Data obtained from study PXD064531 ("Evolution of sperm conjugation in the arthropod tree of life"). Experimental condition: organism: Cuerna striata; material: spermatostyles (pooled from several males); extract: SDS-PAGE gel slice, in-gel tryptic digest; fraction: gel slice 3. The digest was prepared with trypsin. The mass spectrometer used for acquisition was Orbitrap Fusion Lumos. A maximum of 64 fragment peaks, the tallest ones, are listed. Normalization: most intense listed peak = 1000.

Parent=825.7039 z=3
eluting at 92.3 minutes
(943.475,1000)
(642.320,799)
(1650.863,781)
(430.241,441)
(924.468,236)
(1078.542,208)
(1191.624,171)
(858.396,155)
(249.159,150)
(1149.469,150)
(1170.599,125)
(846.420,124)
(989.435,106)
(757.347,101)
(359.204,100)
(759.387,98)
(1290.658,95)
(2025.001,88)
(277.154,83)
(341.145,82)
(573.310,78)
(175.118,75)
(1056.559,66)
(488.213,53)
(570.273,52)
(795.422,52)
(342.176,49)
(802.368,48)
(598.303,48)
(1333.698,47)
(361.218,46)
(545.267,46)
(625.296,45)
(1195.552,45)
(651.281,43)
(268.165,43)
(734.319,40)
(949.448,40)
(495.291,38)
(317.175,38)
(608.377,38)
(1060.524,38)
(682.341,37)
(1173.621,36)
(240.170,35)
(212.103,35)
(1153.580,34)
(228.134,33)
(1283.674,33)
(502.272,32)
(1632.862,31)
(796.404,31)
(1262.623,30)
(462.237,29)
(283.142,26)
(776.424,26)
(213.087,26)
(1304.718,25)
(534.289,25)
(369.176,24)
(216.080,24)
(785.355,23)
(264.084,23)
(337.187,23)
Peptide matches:
- YIANPNEFYTLC[+57.0215]MTDPDAPSR | firm
Mods: carbamidomethylation on C12
Intensity explained: 39%
Backbone bonds with an ion: 13 of 20
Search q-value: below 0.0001
Explained peaks:
(943.475,1000) unassigned
(642.320,799) y6
(1650.863,781) unassigned
(430.241,441) y4
(924.468,236) unassigned
(1078.542,208) unassigned
(1191.624,171) unassigned
(858.396,155) y8
(249.159,150) a2
(1149.469,150) y10
(1170.599,125) unassigned
(846.420,124) unassigned
(989.435,106) y9
(757.347,101) y7
(359.204,100) y3
(759.387,98) unassigned
(1290.658,95) unassigned
(2025.001,88) unassigned
(277.154,83) b2
(341.145,82) PNE internal
(573.310,78) unassigned
(175.118,75) y1
(1056.559,66) unassigned
(488.213,53) PNEF internal
(570.273,52) unassigned
(795.422,52) unassigned
(342.176,49) y3-NH3
(802.368,48) b7
(598.303,48) unassigned
(1333.698,47) unassigned
(361.218,46) unassigned
(545.267,46) y5
(625.296,45) y6-NH3
(1195.552,45) b10-H2O
(651.281,43) PNEFY internal
(268.165,43) unassigned
(734.319,40) unassigned
(949.448,40) b8
(495.291,38) unassigned
(317.175,38) unassigned
(608.377,38) unassigned
(1060.524,38) unassigned
(682.341,37) unassigned
(1173.621,36) unassigned
(240.170,35) unassigned
(212.103,35) unassigned
(1153.580,34) unassigned
(228.134,33) unassigned
(1283.674,33) unassigned
(502.272,32) unassigned
(1632.862,31) unassigned
(796.404,31) unassigned
(1262.623,30) unassigned
(462.237,29) b4
(283.142,26) ANP internal
(776.424,26) unassigned
(213.087,26) unassigned
(1304.718,25) unassigned
(534.289,25) unassigned
(369.176,24) unassigned
(216.080,24) unassigned
(785.355,23) unassigned
(264.084,23) unassigned
(337.187,23) unassigned